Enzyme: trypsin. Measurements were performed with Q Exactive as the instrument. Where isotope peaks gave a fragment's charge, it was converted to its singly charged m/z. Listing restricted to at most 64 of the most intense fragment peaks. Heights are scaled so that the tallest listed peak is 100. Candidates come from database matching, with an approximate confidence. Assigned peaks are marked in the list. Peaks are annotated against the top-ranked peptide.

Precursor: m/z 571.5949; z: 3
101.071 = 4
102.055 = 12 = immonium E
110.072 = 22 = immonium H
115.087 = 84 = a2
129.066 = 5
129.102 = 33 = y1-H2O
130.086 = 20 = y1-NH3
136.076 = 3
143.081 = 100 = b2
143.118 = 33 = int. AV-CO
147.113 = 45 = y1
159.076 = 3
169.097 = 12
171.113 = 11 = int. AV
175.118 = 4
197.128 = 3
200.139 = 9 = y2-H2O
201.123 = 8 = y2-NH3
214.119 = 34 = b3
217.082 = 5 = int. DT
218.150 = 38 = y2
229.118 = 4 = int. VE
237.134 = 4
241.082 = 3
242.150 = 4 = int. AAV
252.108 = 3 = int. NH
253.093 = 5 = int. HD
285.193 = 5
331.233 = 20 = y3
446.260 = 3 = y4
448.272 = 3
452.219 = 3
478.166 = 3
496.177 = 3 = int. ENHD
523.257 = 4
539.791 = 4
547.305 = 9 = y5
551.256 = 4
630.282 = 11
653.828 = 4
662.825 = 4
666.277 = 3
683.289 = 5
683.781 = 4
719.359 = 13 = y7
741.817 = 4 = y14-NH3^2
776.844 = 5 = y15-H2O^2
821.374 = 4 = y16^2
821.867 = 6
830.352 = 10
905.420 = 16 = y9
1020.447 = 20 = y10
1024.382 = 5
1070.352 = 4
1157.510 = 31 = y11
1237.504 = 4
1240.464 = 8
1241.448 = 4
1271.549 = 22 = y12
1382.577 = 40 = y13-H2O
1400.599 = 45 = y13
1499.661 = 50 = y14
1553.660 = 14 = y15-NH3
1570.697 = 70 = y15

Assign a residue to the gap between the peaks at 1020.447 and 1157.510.
The residue matching the gap of 137.063 is histidine (H), residue mass 137.059.

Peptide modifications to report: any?
The answer is no.

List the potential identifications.
AAAVENHDGEGDTDIAK
Certainty: 99%
Could also be: none close

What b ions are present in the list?
b2 and b3.